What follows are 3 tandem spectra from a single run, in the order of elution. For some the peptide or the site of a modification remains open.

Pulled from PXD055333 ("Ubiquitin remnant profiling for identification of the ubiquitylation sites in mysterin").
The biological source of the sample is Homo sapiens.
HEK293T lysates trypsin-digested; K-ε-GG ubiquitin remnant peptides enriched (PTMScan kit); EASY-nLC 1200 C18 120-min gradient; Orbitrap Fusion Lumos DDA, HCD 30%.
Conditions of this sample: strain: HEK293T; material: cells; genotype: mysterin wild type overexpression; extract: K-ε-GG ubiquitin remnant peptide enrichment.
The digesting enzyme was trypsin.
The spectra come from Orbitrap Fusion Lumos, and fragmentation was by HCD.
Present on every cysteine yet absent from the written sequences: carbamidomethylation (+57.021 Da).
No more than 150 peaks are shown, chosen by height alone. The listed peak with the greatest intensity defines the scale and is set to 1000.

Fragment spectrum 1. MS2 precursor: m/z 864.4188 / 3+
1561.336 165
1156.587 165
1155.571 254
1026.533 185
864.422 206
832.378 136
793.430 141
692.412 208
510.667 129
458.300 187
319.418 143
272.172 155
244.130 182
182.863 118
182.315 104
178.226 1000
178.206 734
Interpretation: IDDFK[GG]AEDFQIEGYNPHPTIK
Chance of being right: 60%
Competing matches: another sequence or form [40%]
Fragment ions: 458.300 [y4]; 692.412 [y6]; 1026.533 [y9]; 1155.571 [y10]; 864.422 [prec+++]

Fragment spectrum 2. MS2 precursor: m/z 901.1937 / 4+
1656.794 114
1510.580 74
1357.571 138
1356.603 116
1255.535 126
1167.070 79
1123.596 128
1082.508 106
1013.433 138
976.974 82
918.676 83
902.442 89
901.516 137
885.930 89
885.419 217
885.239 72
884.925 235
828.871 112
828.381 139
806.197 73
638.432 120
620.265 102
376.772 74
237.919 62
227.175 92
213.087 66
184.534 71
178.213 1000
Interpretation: LIAQIVASDPDFYSEAILGK[GG]TNQEYCDWIK
Chance of being right: 90%
Precursor error: +0.3 ppm
Fragment ions: 1013.433 [y7]; 1255.535 [y9]; 1356.603 [y10]; 828.381 [y12++]; 884.925 [y13++]; 976.974 [y15++]; 227.175 [b2]; 638.432 [b6]; 1123.596 [b11]; 885.419 [y13++ M+1]

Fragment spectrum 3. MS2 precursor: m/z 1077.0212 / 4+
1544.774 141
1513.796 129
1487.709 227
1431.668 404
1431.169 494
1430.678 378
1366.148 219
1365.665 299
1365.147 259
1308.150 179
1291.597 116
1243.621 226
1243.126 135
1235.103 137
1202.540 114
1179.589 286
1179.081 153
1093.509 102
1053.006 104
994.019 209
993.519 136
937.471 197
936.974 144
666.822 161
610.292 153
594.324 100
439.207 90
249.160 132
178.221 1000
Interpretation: YIEEQQATQQLIMDEQDQQLEMVSGSIQVLK[GG]HMSGR
Chance of being right: 60%
Competing matches: another sequence or form [40%]
Fragment ions: 1513.796 [y13]; 936.974 [y16++]; 993.519 [y17++]; 1179.081 [y20++]; 1243.126 [y21++]; 1365.147 [y23++]; 1430.678 [y24++]; 1202.540 [b10-NH3]; 249.160 [a2]; 937.471 [y16++ M+1]; 994.019 [y17++ M+1]; 1179.589 [y20++ M+1]; 1243.621 [y21++ M+1]; 1431.169 [y24++ M+1]; 1431.668 [y24++ M+2]